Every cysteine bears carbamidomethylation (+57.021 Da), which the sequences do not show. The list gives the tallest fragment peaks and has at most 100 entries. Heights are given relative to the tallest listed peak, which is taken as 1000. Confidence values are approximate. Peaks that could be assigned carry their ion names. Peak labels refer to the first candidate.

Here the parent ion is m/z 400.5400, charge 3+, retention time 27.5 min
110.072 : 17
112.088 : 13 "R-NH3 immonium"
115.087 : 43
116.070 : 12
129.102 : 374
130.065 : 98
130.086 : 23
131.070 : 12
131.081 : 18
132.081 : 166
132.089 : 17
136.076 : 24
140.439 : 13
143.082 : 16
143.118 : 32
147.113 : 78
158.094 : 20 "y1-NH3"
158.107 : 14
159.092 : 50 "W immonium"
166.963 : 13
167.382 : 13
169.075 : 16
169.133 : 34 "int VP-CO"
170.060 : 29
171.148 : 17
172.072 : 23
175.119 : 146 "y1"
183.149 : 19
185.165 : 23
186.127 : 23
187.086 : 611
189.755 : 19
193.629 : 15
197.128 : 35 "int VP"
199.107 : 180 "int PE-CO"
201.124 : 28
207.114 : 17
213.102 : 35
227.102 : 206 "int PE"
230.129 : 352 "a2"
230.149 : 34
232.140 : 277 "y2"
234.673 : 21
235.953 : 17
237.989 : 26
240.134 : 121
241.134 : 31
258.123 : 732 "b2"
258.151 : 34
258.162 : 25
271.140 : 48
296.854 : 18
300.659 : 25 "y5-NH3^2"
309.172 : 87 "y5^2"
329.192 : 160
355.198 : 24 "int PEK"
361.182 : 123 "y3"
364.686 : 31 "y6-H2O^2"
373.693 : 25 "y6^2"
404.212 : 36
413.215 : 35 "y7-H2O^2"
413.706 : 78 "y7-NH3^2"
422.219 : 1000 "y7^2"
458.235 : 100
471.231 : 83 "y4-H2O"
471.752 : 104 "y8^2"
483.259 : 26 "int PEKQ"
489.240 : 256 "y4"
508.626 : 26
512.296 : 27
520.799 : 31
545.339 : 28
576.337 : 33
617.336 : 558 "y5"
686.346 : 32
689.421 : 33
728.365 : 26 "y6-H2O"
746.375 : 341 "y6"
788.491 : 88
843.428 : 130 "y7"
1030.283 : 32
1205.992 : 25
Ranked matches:
#1 AWVPEKQEGR, fairly confident, 90%
Molecular formula: C53H82N16O16
Monoisotopic mass: 1198.6095 Da
Explained intensity: 63%
Backbone bonds with an ion: 8 of 9
Taxon: Homo sapiens
Measured neutral mass: 1198.598 Da
Order not shown by the fragments: A1-W2

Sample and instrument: Sample source (organism): Homo sapiens. Fragmented by HCD.